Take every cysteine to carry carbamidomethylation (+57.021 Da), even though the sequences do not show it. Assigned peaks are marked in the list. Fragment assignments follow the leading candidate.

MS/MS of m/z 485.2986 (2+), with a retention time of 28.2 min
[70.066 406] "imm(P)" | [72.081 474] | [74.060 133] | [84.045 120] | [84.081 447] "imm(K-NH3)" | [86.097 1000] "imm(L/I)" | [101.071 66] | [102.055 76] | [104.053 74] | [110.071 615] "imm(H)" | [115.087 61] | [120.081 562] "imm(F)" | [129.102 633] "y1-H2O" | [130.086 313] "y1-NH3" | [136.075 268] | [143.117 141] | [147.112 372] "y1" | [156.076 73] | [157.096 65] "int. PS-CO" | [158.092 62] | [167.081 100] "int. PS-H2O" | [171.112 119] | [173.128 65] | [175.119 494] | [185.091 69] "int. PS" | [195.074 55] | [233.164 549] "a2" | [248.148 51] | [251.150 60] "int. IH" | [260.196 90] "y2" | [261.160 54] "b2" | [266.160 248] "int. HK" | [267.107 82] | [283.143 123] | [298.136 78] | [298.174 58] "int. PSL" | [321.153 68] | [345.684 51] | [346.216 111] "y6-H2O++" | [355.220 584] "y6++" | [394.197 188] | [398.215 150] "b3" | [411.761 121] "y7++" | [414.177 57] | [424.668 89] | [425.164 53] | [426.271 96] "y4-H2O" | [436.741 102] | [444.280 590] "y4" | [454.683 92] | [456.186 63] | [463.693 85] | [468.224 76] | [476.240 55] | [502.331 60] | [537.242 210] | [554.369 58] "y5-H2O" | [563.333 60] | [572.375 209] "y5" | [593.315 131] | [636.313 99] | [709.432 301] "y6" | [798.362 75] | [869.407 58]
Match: FIHKPSLK
Posterior probability: 99%
Formula: C47H76N12O10
Monoisotopic mass: 968.5807 Da
Precursor mass error: +2.0 ppm
Intensity explained: 65%
Bond coverage: 6 of 7
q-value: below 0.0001
From protein: Alpha-1,3/1,6-mannosyltransferase ALG2 (Alg2, Q9DBE8)
Precursor neutral mass: 968.583 Da
Order taken from the database: P5-S6

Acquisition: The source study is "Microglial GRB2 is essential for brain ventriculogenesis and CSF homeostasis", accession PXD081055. Sample source (organism): Mus musculus. Recorded for this sample: material: whole brain; genotype: wild type (Grb2 fl/fl control). Digestion was done with trypsin. MS2 spectra: HCD, acquired on Q Exactive Plus.